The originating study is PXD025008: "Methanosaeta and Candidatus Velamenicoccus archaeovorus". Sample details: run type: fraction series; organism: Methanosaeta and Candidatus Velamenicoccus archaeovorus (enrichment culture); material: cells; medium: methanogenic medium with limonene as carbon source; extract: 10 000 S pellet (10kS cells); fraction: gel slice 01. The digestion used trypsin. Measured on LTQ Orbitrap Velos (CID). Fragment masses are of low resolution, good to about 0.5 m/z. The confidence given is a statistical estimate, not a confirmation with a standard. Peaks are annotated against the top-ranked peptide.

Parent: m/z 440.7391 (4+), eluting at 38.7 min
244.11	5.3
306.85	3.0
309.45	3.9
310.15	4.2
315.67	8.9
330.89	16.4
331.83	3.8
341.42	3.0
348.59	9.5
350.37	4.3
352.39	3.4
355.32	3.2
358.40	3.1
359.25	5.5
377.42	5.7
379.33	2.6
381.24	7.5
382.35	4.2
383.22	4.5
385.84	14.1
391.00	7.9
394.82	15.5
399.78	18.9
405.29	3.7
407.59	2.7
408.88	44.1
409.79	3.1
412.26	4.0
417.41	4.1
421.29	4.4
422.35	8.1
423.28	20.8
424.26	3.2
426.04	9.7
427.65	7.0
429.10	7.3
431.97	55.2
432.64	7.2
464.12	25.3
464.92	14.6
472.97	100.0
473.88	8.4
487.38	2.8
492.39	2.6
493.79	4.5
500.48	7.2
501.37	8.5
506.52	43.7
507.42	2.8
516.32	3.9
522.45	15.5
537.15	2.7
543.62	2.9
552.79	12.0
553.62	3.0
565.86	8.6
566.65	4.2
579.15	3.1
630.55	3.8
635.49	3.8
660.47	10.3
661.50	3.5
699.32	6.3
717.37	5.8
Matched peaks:
244.11	b2
315.67	b5++ or y8+++
330.89	y5++
399.78	b7-H2O++ or y7-H2O++
408.88	y7++ or b7++
472.97	y8++ or b8++
501.37	b9++ or b4
506.52	y13+++
522.45	y9++
565.86	y10++
660.47	y5
661.50	y5 isotope
717.37	b6
What it could be:
#1 DQKEESVQGVPFLRK	99%
Molecular formula: C77H126N22O25
Theoretical neutral mass: 1758.9264 Da
Share of listed intensity explained: 44%
Bond coverage: 4 of 14
Measured neutral mass: 1758.927 Da
Order taken from the database: D1-Q2, K3-E5, V7-V10, P11-K15